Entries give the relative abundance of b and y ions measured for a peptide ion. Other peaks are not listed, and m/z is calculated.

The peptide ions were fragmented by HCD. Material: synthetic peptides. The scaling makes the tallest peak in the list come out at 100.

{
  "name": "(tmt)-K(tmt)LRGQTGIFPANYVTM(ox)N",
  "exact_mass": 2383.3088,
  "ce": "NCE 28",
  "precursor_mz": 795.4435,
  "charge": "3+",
  "peakList": [[133.0608,3,"y1"],[280.0962,43,"y2"],[381.1439,68,"y3"],[480.2122,7,"y4"],[521.3503,1,"b5^2"],[571.8741,2,"b6^2"],[587.4281,1,"b1"],[600.3849,3,"b7^2"],[643.2756,4,"y5"],[656.9269,24,"b8^2"],[730.4611,70,"b9^2"],[814.5060,25,"b11^2"],[871.5275,86,"b12^2"],[925.4084,6,"y8"],[953.0592,83,"b13^2"],[1002.5934,100,"b14^2"],[1053.1172,31,"b15^2"],[1072.4768,2,"y9"],[1126.6349,1,"b16^2"],[1312.8466,1,"b8"],[1459.9149,2,"b9"]]
}

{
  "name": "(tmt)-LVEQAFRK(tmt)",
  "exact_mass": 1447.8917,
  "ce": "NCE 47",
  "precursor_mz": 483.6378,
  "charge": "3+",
  "peakList": [[266.6920,2,"y2^2"],[343.2543,100,"b1"],[375.7448,3,"y4^2"],[376.2757,80,"y1"],[439.7741,10,"y5^2"],[442.3227,80,"b2"],[504.2954,6,"y6^2"],[537.3189,1,"b7^2"],[553.8296,6,"y7^2"],[571.3653,72,"b3"],[679.4453,2,"y3"],[699.4238,29,"b4"],[770.4610,10,"b5"],[878.5410,2,"y5"],[917.5294,5,"b6"],[1007.5836,5,"y6"],[1106.6520,4,"y7"]]
}

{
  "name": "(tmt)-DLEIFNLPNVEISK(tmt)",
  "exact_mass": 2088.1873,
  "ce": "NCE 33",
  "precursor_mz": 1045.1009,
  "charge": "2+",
  "peakList": [[345.1971,34,"b1"],[376.2757,23,"y1"],[458.2812,19,"b2"],[463.3078,38,"y2"],[508.3029,1,"y7^2"],[576.3918,25,"y3"],[587.3238,89,"b3"],[700.4079,50,"b4"],[705.4344,21,"y4"],[804.5028,8,"y5"],[847.4763,33,"b5"],[918.5458,6,"y6"],[961.5192,67,"b6"],[1015.5985,100,"y7"],[1074.6033,49,"b7"],[1128.6826,15,"y8"],[1242.7255,14,"y9"],[1285.6990,3,"b9"],[1384.7673,3,"b10"],[1389.7939,12,"y10"],[1502.8781,5,"y11"],[1513.8099,4,"b11"],[1745.0046,2,"y13"]]
}

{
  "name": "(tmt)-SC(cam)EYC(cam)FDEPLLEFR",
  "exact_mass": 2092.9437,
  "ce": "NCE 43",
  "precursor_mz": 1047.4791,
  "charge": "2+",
  "peakList": [[175.1190,64,"y1"],[317.2022,35,"b1"],[322.1874,100,"y2"],[451.2299,12,"y3"],[477.2329,32,"b2"],[564.3140,11,"y4"],[606.2755,68,"b3"],[677.3981,3,"y5"],[769.3388,37,"b4"],[774.4509,61,"y6"],[903.4935,36,"y7"],[929.3694,21,"b5"],[1018.5204,3,"y8"],[1076.4379,5,"b6"],[1165.5887,2,"y9"],[1191.4648,29,"b7"],[1320.5074,11,"b8"],[1325.6195,2,"y10"],[1417.5602,1,"b9"],[1488.6827,2,"y11"]]
}

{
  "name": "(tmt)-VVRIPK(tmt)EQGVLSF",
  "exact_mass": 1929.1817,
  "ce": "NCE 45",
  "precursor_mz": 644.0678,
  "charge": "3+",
  "peakList": [[166.0863,100,"y1"],[253.1183,61,"y2"],[292.7077,24,"b3^2"],[329.2386,51,"b1"],[428.3070,24,"b2"],[576.4051,4,"b6^2"],[584.4081,14,"b3"],[640.9264,30,"b7^2"],[704.9557,40,"b8^2"],[733.4664,46,"b9^2"],[783.0006,9,"b10^2"],[794.5450,6,"b5"],[839.5426,3,"b11^2"],[1280.8455,3,"b7"]]
}

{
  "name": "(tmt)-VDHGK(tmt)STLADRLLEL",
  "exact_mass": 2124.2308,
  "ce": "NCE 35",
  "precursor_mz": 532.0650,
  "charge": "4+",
  "peakList": [[132.1019,44,"y1"],[291.1659,78,"b3^2"],[319.6766,56,"b4^2"],[332.5395,67,"b5^3"],[361.5501,44,"b6^3"],[395.2327,11,"b7^3"],[444.2656,100,"b2"],[498.3055,56,"b5^2"],[546.9824,33,"b11^3"],[584.6771,22,"b12^3"],[622.3718,44,"b13^3"],[643.4138,11,"y5"],[665.3860,89,"b14^3"],[744.4534,11,"y11^2"],[758.4407,22,"y6"],[772.9641,56,"y12^2"],[829.4778,78,"y7"],[942.5618,33,"y8"],[1043.6095,11,"y9"],[1130.6416,11,"y10"]]
}

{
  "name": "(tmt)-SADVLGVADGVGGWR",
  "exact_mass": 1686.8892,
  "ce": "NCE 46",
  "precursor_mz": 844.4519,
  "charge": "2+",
  "peakList": [[175.1190,32,"y1"],[317.2022,19,"b1"],[361.1983,3,"y2"],[388.2393,11,"b2"],[418.2197,4,"y3"],[475.2412,6,"y4"],[503.2663,100,"b3"],[602.3347,24,"b4"],[631.3311,57,"y6"],[715.4188,13,"b5"],[746.3580,2,"y7"],[772.4402,24,"b6"],[817.3951,2,"y8"],[871.5087,4,"b7"],[942.5458,1,"b8"],[973.4850,2,"y10"],[1057.5728,3,"b9"],[1086.5691,2,"y11"],[1114.5941,1,"b10"],[1185.6375,5,"y12"]]
}

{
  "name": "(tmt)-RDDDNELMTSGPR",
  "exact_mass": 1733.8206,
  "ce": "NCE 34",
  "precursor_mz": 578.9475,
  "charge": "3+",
  "peakList": [[175.1190,6,"y1"],[251.1528,11,"b2^2"],[308.6662,56,"b3^2"],[329.1932,6,"y3"],[366.1797,100,"b4^2"],[416.2252,17,"y4"],[423.2012,11,"b5^2"],[487.7225,56,"b6^2"],[517.2729,33,"y5"],[544.2645,39,"b7^2"],[609.7847,17,"b8^2"],[648.3134,33,"y6"],[732.3353,6,"b11^2"],[761.3975,17,"y7"],[1004.4830,17,"y9"],[1119.5099,6,"y10"]]
}